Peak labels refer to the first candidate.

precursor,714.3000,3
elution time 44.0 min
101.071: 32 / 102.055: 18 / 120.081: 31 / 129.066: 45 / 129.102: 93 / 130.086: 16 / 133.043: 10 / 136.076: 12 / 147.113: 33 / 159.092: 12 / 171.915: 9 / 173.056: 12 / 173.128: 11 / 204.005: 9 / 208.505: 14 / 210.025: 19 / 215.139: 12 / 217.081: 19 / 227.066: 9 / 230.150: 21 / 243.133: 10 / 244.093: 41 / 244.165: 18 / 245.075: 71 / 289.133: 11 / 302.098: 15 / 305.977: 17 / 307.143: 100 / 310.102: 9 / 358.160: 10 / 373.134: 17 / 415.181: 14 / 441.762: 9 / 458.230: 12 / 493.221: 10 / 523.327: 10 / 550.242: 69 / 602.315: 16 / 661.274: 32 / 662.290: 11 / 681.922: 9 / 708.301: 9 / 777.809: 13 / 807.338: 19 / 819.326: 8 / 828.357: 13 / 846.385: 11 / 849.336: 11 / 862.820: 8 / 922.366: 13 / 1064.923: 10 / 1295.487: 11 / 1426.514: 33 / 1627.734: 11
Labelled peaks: 147.11 = y1 +K, 307.14 = y2 +C(cam), 493.22 = y3 +W, 550.24 = y4 +G, 807.34 = y6 +EQ, 922.37 = y7 +D, 1295.49 = y10 +EDE, 1426.51 = y11 +M, 777.81 = y12 2+ +K, 129.07 = b2 +AG, 244.09 = b3 +D, 373.13 = b4 +E, 129.10 = y1-H2O, 130.09 = y1-NH3, 289.13 = y2-H2O, 661.27 = y5-NH3, 819.33 = y13-H2O 2+, 101.07 = a2, 708.30 = parent-H2O 3+, 173.06 = internal-GD, 215.14 = internal-LT, 217.08 = internal-DE-CO, 227.07 = internal-DE-H2O, 230.15 = internal-TK, 243.13 = internal-EL, 245.08 = internal-DE, 302.10 = internal-GDE, 358.16 = internal-DEL, 415.18 = internal-GDEL, 102.06 = immonium E, 133.04 = immonium C(cam), 159.09 = immonium W
Ranked matches:
- AGDELTKMEDEDEQGWC(cam)K	99%
Elemental formula: C87H133N23O36S2
Calculated monoisotopic mass: 2139.8725 Da
Share of listed intensity explained: 75%
Cleavages seen: 12 of 17
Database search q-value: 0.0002
Organism: Homo sapiens

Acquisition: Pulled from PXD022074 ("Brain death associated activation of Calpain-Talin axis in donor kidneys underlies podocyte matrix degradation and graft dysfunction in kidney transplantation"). The material is from Homo sapiens. Experimental condition: run type: fraction series; material: kidney cortex biopsy, pooled; fraction: gel slice 12. The proteins underwent trypsin digestion. Run on Q Exactive HF.